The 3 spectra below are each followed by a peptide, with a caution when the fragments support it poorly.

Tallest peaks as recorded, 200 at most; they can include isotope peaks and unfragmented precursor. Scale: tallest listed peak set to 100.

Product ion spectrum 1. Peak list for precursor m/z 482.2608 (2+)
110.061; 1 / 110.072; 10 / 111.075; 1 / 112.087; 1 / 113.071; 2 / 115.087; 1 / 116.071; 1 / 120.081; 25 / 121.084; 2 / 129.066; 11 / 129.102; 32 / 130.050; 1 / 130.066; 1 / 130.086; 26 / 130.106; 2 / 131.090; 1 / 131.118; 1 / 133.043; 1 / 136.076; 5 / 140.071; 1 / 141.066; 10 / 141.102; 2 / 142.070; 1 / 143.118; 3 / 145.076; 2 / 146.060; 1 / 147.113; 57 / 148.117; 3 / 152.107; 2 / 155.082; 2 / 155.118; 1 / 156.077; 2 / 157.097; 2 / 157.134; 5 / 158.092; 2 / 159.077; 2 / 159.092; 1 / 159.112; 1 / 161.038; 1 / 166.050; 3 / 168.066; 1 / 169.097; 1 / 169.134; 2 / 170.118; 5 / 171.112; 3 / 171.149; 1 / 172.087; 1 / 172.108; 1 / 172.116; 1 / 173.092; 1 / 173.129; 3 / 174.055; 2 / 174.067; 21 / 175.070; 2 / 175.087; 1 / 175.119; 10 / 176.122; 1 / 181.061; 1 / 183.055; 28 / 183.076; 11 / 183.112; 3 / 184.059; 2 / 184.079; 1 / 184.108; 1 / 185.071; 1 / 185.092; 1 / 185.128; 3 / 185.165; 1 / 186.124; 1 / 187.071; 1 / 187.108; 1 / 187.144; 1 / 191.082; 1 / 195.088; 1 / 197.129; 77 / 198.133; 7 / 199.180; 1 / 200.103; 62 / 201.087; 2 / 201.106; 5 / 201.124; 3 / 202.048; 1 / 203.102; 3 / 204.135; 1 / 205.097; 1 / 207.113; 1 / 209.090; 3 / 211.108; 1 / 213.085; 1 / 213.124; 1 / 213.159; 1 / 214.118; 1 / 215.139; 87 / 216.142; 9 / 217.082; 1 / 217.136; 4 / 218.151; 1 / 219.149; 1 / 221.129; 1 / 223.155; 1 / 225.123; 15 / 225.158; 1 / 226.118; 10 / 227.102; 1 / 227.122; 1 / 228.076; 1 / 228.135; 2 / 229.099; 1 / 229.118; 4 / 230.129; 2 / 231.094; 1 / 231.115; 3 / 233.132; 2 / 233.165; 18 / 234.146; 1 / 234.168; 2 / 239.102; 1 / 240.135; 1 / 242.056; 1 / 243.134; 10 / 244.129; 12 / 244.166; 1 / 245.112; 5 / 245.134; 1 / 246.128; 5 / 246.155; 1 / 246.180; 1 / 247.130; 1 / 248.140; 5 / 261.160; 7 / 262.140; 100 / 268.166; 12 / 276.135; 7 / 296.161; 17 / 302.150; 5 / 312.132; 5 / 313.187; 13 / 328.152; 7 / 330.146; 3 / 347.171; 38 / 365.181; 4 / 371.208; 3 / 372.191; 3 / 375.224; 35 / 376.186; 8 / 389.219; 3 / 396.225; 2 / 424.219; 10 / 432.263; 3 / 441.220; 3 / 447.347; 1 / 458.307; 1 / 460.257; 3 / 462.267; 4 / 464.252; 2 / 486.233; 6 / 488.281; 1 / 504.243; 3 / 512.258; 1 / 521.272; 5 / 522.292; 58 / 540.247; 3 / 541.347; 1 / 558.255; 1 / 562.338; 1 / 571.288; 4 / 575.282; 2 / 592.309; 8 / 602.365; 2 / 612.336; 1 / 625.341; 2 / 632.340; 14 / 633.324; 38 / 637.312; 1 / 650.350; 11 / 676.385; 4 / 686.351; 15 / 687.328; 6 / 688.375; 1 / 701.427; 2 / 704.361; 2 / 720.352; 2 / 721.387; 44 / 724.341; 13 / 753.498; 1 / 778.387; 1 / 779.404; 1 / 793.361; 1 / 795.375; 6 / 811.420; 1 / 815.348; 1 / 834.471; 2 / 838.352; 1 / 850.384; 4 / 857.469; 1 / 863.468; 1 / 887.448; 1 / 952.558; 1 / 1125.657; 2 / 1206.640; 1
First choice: ELAQFIDK
Match confidence: confident
Bonds covered: 7 of 7
Neutral mass: 962.507 Da
Annotated peaks: y1 (147.113); y2 (262.140); y3 (375.224); y4 (522.292); y5 (650.350); y6 (721.387); y7 (834.471); b2 (243.134); y1-H2O (129.102); y1-NH3 (130.086); y2-H2O (244.129); y2-NH3 (245.112); y5-H2O (632.340); y5-NH3 (633.324); y6-NH3 (704.361); b2-H2O (225.123); b3-H2O (296.161); b4-H2O (424.219); b5-H2O (571.288); a2 (215.139); int. LA-CO (157.134); int. AQ-CO (172.108); int. LA (185.128); int. AQ (200.103); int. ID-CO (201.124); int. ID (229.118); int. FI-CO (233.165); int. QF-CO (248.140); int. FI (261.160); int. QF (276.135); int. LAQ (313.187); int. AQF (347.171); int. FID (376.186); int. QFI (389.219); int. LAQF (460.257); int. QFID (504.243); Imm-F (120.081); Imm-F 13C (121.084); y1-NH3 13C (131.090); y1 13C (148.117); int. AQ 13C (201.106); a2 13C (216.142); int. FI-CO 13C (234.168); y2-H2O 13C (245.134)

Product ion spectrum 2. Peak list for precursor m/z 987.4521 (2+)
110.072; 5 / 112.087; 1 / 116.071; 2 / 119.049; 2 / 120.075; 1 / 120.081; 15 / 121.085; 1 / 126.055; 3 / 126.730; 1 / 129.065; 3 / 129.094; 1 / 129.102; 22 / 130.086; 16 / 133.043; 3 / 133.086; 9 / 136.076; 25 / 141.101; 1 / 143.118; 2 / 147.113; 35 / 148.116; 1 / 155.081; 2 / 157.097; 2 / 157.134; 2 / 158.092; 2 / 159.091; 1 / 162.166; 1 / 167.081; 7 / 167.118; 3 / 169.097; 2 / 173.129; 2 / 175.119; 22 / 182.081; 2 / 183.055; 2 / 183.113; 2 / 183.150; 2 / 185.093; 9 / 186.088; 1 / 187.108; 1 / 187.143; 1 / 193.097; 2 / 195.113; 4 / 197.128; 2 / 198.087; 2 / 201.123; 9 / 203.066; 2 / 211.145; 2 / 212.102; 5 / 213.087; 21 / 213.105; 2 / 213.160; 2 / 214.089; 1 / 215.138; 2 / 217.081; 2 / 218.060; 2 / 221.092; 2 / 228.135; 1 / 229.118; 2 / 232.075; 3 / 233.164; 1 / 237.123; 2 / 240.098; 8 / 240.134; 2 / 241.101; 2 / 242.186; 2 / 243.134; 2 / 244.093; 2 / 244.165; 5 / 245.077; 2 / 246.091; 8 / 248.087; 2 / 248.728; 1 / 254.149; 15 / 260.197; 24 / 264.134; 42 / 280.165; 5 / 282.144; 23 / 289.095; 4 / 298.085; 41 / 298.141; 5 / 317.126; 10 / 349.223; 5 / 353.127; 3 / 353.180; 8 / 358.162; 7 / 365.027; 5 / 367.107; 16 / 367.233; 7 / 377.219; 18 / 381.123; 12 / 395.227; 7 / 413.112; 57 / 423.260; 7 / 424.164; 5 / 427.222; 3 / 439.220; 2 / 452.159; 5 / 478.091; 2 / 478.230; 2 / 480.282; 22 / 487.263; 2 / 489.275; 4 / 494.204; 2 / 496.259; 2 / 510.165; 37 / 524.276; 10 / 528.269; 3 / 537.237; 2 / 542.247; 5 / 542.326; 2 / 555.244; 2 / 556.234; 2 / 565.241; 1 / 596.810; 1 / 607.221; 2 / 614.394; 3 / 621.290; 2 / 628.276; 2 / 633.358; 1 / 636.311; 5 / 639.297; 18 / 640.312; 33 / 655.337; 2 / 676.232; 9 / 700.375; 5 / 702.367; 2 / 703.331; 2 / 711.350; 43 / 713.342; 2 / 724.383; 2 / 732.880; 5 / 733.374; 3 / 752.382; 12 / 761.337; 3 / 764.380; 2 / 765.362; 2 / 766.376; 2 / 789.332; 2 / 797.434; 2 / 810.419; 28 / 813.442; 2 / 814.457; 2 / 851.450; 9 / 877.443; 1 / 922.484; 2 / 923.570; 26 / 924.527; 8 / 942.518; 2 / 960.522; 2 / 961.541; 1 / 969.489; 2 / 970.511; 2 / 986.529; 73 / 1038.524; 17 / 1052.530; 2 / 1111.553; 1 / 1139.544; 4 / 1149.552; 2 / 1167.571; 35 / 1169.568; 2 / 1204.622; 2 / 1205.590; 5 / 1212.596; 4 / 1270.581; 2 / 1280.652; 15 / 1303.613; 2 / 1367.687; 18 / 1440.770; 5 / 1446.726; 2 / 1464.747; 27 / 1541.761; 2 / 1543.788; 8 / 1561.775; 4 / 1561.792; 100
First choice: C[+39.9949]GPDPPSIEDIVAC[+57.0215]GYLK
Match confidence: likely
Neutral mass: 1972.890 Da
Annotated peaks: y1 (147.113); y2 (260.197); y3 (423.260); y4 (480.282); y5 (640.312); y6 (711.350); y7 (810.419); y9 (1038.524); y10 (1167.571); y11 (1280.652); y12 (1367.687); y13 (1464.747); y13++ (732.880); y14 (1561.792); b3 (298.085); b4 (413.112); b5 (510.165); b6 (607.221); y1-H2O (129.102); y1-NH3 (130.086); y2-H2O (242.186); y10-H2O (1149.552); y13-H2O (1446.726); y14-H2O (1543.788); int. GP (155.081); int. PS-CO (157.097); int. PS-H2O (167.081); int. PP-CO (167.118); int. SI-CO (173.129); int. SI-H2O (183.113); int. PS (185.093); int. GY-CO (193.097); int. PP (195.113); int. SI (201.123); int. PD (213.087); int. IV (213.160); int. IE-CO (215.138); int. ED-CO (217.081); int. C[+57.0215]G (218.060); int. GY (221.092); int. DI (229.118); int. AC[+57.0215] (232.075); int. IE (243.134); int. ED (245.077); int. PPS-H2O (264.134); int. PPS (282.144); int. AC[+57.0215]G (289.095); int. IED (358.162); int. C[+57.0215]GY (381.123); int. PPSI (395.227); int. PSIE (427.222); int. AC[+57.0215]GY (452.159); int. C[+57.0215]GYL (494.204); int. PPSIE (524.276); int. PSIED (542.247); int. PPSIED (639.297); Imm-C(cam) (133.043); Imm-Y (136.076); y1 13C (148.116); int. PD 13C (214.089)

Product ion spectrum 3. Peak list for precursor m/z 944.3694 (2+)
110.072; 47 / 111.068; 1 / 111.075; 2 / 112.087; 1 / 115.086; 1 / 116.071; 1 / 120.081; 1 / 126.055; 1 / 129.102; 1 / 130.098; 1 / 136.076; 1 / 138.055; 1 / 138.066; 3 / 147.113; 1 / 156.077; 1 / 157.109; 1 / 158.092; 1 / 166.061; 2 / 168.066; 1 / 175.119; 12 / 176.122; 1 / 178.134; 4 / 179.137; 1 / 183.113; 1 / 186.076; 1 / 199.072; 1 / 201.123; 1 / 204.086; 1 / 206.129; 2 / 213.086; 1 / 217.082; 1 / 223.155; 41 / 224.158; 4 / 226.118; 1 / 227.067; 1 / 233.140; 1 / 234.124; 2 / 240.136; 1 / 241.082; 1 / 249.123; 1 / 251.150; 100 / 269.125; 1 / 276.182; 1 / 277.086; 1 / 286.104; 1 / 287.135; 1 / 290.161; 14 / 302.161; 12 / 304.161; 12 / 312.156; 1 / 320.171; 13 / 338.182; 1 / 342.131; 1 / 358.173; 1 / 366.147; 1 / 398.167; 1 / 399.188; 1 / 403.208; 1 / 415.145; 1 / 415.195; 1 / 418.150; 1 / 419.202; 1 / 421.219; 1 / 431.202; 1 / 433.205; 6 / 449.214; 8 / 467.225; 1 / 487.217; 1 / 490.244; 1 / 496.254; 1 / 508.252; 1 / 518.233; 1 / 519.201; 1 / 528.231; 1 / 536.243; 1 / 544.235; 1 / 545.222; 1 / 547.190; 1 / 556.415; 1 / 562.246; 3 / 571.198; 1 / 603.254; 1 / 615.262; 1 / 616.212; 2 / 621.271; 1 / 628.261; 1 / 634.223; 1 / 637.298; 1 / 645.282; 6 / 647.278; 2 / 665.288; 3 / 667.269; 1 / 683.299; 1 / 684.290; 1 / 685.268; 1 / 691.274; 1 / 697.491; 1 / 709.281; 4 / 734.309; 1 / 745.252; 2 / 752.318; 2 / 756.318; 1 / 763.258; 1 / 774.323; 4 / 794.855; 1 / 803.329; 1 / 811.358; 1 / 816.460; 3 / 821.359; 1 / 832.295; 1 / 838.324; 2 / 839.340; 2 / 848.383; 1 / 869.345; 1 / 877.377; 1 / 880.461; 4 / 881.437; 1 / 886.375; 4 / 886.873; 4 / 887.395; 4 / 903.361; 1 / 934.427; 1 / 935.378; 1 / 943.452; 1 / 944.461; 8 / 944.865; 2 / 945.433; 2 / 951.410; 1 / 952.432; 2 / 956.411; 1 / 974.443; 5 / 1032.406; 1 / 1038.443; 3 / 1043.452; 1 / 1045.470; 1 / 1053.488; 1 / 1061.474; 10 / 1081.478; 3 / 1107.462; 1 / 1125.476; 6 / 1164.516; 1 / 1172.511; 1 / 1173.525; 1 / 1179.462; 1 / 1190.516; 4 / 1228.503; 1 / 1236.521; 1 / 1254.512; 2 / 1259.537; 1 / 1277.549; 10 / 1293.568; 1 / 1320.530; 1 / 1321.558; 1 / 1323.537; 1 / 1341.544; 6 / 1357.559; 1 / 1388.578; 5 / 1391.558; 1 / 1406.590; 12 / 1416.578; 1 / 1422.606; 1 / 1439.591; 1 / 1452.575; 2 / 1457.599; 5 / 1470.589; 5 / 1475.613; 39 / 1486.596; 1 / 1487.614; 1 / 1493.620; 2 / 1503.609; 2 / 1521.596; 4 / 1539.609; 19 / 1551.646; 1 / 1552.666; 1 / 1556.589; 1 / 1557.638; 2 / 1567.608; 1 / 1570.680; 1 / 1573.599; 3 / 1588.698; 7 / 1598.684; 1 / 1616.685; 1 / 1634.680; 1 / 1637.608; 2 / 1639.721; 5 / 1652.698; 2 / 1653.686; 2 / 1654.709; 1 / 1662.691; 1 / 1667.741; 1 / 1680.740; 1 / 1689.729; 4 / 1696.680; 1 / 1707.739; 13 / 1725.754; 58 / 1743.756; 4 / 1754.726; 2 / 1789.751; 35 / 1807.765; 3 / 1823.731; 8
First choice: HLS[+79.9663]ESESSLEM[+15.9949]EEER
Match confidence: confident
Bonds covered: 13 of 14
Neutral mass: 1886.724 Da
Annotated peaks: y1 (175.119); y2 (304.161); y3 (433.205); y4 (562.246); y5 (709.281); y6 (838.324); y7 (951.410); y8 (1038.443); y9 (1125.476); y10 (1254.512); y11 (1341.544); y12 (1470.589); b2 (251.150); b3 (418.150); b4 (547.190); b5 (634.223); b6 (763.258); b10 (1179.462); y1-H2O (157.109); y1-NH3 (158.092); y2-NH3 (287.135); y3-H2O (415.195); y4-H2O (544.235); y4-NH3 (545.222); y5-CH4SO (645.282); y5-H2O (691.274); y6-CH4SO (774.323); y8-CH4SO (974.443); y9-CH4SO (1061.474); y9-H2O (1107.462); y10-CH4SO (1190.516); y11-CH4SO (1277.549); y11-H2O (1323.537); y12-CH4SO (1406.590); y12-H2O (1452.575); y13-H3PO4 (1539.609); y13-CH4SO (1573.599); y14-H3PO4 (1652.698); b2-H2O (233.140); b3-H3PO4 (320.171); b4-H3PO4 (449.214); b5-H3PO4 (536.243); b5-H2O (616.212); b6-H3PO4 (665.288); b6-H2O (745.252); b7-H3PO4 (752.318); b7-H2O (832.295); b9-H3PO4 (952.432); b9-H2O (1032.406); b10-H3PO4 (1081.478); b11-H3PO4 (1228.503); b12-H3PO4 (1357.559); b13-H3PO4 (1486.596); a2 (223.155); int. SL-H2O (183.113); int. ES-H2O (199.072); int. SL (201.123); int. ES (217.082); int. EM[+15.9949] (277.086); Imm-H (110.072); Imm-R-NH3 (112.087); Imm-H 13C (111.075); y1 13C (176.122); a2 13C (224.158)

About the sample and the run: The study's record names Spodoptera frugiperda and Trichoplusia ni. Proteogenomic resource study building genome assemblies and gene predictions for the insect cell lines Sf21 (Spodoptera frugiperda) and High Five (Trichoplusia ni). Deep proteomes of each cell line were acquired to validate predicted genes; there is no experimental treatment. Proteins were cut into peptides with trypsin. The software merged each recognised isotope cluster into one peak at charge 1.